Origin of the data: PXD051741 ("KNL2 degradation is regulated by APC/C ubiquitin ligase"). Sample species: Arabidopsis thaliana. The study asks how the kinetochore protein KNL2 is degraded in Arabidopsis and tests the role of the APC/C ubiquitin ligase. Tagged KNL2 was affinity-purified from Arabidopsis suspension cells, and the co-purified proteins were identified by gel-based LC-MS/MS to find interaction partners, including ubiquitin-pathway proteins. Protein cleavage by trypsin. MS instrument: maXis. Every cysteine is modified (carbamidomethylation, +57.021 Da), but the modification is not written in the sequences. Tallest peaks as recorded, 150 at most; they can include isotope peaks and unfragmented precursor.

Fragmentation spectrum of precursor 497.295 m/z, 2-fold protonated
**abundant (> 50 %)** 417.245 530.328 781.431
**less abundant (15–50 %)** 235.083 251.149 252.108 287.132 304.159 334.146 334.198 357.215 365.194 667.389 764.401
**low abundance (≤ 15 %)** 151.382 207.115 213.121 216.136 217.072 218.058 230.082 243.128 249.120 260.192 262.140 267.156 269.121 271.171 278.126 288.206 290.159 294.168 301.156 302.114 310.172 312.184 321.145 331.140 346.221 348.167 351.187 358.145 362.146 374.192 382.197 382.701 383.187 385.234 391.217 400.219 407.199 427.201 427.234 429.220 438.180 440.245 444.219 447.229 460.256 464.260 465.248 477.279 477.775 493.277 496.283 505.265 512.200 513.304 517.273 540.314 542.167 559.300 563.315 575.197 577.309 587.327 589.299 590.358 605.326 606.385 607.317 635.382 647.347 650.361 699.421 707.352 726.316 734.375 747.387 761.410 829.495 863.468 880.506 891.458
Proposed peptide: LVNHLIER
Est. probability: 0.99
Mods: none; Formula: C44H76N14O12; Theoretical neutral mass: 992.5767 Da; Matched intensity: 50%; Cleavages seen: 6 of 7
Assigned peaks: 781.431 (y6+), 417.245 (y3+), 530.328 (y4+), 365.194 (int(NHL)), 304.159 (y2+), 252.108 (int(NH)), 667.389 (y5+), 334.198 (y5++), 287.132 (y2-NH3+), 764.401 (y6-NH3+), 251.149 (int(HL)), 493.277 (int(HLIE)), 464.260 (b4+), 513.304 (y4-NH3+), 863.468 (y7-NH3+), 400.219 (y3-NH3+), 880.506 (y7+), 650.361 (y5-NH3+), 391.217 (y6++), 310.172 (b3-NH3+)